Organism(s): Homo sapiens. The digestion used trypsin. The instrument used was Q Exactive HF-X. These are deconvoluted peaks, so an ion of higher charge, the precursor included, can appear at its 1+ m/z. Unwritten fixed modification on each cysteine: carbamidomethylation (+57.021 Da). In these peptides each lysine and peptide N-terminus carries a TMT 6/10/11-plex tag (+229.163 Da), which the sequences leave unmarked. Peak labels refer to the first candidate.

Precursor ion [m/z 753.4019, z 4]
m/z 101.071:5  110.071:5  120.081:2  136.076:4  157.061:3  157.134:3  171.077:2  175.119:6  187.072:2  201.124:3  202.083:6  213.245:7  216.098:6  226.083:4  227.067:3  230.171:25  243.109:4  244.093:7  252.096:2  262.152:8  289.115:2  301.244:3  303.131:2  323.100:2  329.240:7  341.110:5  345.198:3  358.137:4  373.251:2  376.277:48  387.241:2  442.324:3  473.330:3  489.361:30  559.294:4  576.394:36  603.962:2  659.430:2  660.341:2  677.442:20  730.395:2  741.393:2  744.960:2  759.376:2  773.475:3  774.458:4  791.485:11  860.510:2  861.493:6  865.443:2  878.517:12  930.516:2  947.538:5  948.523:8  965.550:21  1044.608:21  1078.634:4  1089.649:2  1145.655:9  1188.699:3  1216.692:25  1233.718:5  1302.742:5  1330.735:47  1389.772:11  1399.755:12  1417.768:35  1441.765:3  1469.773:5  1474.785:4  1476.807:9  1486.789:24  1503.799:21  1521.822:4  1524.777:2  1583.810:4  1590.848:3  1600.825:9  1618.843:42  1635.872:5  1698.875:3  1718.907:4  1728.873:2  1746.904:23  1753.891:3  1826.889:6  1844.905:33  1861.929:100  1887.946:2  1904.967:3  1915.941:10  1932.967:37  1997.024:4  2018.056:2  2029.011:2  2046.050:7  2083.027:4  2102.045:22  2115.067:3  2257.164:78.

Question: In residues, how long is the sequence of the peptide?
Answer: The peptide is 24 residues long.

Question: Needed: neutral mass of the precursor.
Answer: 3009.578 Da, calculated as (m/z − 1.00728) × 4.

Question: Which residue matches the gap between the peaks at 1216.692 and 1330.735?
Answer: The gap is 114.043, which matches asparagine (N), residue mass 114.043.

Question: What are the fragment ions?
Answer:
1861.929 → b15
376.277 → y1
1330.735 → b10
1618.843 → b13
1932.967 → b16
576.394 → y3
1417.768 → b11
1844.905 → b15-NH3
489.361 → y2
1216.692 → b9
230.171 → intact tag
1486.789 → b12-H2O
1746.904 → b14
965.550 → y7
1044.608 → b7
677.442 → y4
1399.755 → b11-H2O
878.517 → y6
791.485 → y5
1389.772 → a11
1915.941 → b16-NH3
1600.825 → b13-H2O
1145.655 → b8
948.523 → y7-NH3
2046.050 → b17
329.240 → b1
244.093 → internal QD
202.083 → internal NS
861.493 → y6-NH3
216.098 → internal NT
947.538 → y7-H2O
1302.742 → a10
101.071 → imm(Q)
1718.907 → a14
774.458 → y5-NH3
358.137 → internal NQD
243.109 → internal NQ
1078.634 → y8
1904.967 → a16
1188.699 → a9
1590.848 → a13
201.124 → internal LS
773.475 → y5-H2O
442.324 → b2
301.244 → a1
2115.067 → b18-H2O
120.081 → imm(F)
865.443 → b14-NH3 2+
659.430 → y4-H2O
2029.011 → b17-NH3
303.131 → internal SNT
387.241 → y5-H2O 2+
373.251 → b4 2+
860.510 → y6-H2O
2018.056 → a17
289.115 → internal NSS
187.072 → internal DA

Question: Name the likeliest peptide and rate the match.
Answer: VLFRPSDTANSSNQDALSSNTSLK, probability 0.99

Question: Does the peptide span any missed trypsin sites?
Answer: No site was missed.

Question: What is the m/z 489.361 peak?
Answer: The annotation at m/z 489.361 is y2, which stands for the last 2 residues (LK), charge 1+.

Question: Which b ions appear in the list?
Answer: b1, b2, b4, b7, b8, b9, b10, b11, b13, b14, b15, b16 and b17.